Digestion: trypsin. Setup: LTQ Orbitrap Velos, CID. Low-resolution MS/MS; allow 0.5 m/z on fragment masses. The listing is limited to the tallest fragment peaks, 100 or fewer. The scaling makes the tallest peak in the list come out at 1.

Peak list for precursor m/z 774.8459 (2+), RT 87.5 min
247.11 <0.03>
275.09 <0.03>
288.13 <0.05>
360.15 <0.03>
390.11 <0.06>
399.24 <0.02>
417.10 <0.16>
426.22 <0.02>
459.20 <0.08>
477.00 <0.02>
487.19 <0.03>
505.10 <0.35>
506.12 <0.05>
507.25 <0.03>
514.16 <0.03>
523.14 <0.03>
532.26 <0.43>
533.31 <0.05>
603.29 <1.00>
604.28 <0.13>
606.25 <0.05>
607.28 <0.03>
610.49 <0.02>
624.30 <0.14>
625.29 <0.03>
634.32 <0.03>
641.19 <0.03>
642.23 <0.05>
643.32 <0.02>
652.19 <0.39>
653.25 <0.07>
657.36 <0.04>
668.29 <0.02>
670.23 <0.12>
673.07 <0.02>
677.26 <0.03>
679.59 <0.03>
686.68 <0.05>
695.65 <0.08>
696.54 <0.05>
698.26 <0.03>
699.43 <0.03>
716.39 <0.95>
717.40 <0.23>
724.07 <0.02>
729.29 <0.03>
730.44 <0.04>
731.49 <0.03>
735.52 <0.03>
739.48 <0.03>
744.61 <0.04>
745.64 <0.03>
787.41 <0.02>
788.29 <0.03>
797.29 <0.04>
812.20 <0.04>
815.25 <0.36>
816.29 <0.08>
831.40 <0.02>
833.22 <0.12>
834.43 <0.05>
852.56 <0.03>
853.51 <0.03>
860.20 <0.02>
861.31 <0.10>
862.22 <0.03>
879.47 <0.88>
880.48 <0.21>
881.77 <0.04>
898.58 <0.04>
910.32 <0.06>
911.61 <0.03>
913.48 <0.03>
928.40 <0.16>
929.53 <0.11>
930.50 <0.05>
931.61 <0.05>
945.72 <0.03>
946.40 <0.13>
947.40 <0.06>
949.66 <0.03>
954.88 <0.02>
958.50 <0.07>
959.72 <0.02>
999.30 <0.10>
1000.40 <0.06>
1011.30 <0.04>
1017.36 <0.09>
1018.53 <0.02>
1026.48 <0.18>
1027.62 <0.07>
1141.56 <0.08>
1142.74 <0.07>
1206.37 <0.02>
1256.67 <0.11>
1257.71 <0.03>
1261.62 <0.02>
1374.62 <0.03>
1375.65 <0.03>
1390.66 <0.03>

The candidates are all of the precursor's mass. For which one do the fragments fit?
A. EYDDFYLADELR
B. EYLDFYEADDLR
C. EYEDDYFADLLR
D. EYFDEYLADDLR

A, that is, EYDDFYLADELR. The number of matched b and y ions is 17 for A, 8 for B, 7 for C and 4 for D.

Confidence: 99%
Identified fragments: {"275.09": "b2-H2O", "288.13": "y2", "390.11": "b3-H2O", "399.24": "y3-H2O", "417.10": "y3", "505.10": "b4-H2O", "506.12": "b4-H2O isotope", "523.14": "b4", "532.26": "y4", "533.31": "y4 isotope", "603.29": "y5", "604.28": "y5 isotope", "642.23": "a5", "652.19": "b5-H2O", "670.23": "b5", "716.39": "y6", "717.40": "y6 isotope", "815.25": "b6-H2O", "816.29": "b6-H2O isotope", "833.22": "b6", "879.47": "y7", "880.48": "y7 isotope", "928.40": "b7-H2O", "929.53": "b7-H2O isotope", "946.40": "b7", "947.40": "b7 isotope", "999.30": "b8-H2O", "1000.40": "b8-H2O isotope", "1017.36": "b8", "1018.53": "b8 isotope", "1026.48": "y8", "1027.62": "y8 isotope", "1141.56": "y9", "1142.74": "y9 isotope", "1256.67": "y10", "1257.71": "y10 isotope", "1261.62": "b10", "1374.62": "b11", "1375.65": "b11 isotope"}